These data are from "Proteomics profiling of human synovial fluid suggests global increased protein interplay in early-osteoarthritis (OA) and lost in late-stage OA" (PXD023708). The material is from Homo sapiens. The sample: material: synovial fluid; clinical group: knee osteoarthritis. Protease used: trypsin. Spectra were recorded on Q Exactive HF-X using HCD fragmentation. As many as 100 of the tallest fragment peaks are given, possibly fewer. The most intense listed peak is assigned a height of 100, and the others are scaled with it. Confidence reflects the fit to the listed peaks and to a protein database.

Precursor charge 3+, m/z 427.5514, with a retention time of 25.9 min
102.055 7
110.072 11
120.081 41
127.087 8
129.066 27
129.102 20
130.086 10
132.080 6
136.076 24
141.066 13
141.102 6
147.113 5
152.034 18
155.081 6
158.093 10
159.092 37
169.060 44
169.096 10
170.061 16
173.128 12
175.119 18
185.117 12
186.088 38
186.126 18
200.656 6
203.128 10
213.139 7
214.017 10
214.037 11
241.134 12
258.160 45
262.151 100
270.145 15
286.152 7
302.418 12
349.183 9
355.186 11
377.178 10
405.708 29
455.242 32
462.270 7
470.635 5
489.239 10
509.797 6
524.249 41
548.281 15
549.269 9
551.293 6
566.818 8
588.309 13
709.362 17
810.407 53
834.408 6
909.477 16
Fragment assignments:
* 175.119 = y1
* 262.151 = y2
* 377.178 = y3
* 524.249 = y4
* 709.362 = y5
* 355.186 = y5^2+
* 810.407 = y6
* 405.708 = y6^2+
* 909.477 = y7
* 455.242 = y7^2+
* 548.281 = y8^2+
* 186.088 = b2
* 169.060 = b2-NH3
* 158.093 = a2
* 258.160 = int(WV-CO)
* 286.152 = int(WV)
* 549.269 = int(TK[Carbamidomethyl]FD)
* 120.081 = F immonium
* 159.092 = W immonium
Peptide: GQWVTK[Carbamidomethyl]FDSR
Match confidence: fairly high
PTMs: carbamidomethylation on K6
Monoisotopic mass: 1279.6309 Da
Precursor error: +1.1 ppm
Share of listed intensity explained: 60%
Backbone bonds with an ion: 8 of 9
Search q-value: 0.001
Measured neutral mass: 1279.632 Da
Order not shown by the fragments: G1-Q2